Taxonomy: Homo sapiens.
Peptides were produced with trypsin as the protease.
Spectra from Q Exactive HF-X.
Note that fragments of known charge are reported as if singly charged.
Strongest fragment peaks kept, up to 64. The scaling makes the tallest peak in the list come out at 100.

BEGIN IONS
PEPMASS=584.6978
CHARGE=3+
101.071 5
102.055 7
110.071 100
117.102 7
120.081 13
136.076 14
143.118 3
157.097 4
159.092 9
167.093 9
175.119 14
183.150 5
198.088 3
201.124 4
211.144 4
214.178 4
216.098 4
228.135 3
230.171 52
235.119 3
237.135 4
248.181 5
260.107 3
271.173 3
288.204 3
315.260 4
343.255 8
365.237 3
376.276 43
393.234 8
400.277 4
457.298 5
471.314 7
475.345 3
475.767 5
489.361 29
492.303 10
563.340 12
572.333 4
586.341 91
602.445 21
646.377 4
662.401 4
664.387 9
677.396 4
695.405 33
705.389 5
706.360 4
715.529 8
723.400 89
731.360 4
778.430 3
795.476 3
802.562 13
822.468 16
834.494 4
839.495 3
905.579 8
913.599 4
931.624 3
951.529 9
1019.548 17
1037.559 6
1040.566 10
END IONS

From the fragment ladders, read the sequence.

At charge 3+, a precursor m/z of 584.6978 gives a neutral mass of 1751.072 Da.

The y ladder begins at 19.018 (water plus a proton) and is read from the C-terminus:
y1 376.276: +357.258 = K(+229.16)
y2 489.361: +113.085 = L/I
y3 602.445: +113.084 = L/I
y4 715.529: +113.084 = L/I
y5 802.562: +87.033 = S
From the last y ion to the whole peptide (MH+): 949.52 = a stretch of undetermined residues

b ladder, starting at 1.007 for a proton, read from the N-terminus:
b1 343.255: +342.248 = L/I with the terminal +229.16
b2 400.277: +57.022 = G
b3 471.314: +71.037 = A
b4 586.341: +115.027 = D
b5 723.400: +137.059 = H
b6 822.468: +99.068 = V
b8 1037.559: +215.091 = a gap that could be N + T, or Q + S

The complement of y 802.562 lies 128.06 from b 822.468: Q

Matched to (tmt)-IGADHVQSLLLK(tmt), 1751.071 Da calc. Caveat: nothing in these steps tells L from I.

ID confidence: 0.99
Peak labels: 101.07 immonium Q, 110.07 immonium H, 198.09 int(QS-H2O), 201.12 int(SL), 216.10 int(QS), 228.14 int(VQ), 230.17 tag ion, 237.14 int(HV), 315.26 a1, 343.26 b1, 376.28 y1, 400.28 b2, 457.30 y6-NH3(2+), 471.31 b3, 475.77 b7(2+), 489.36 y2, 586.34 b4, 602.45 y3, 695.41 a5, 705.39 b5-H2O, 715.53 y4, 723.40 b5, 802.56 y5, 822.47 b6, 913.60 y6-NH3, 1019.55 b8-H2O, 1037.56 b8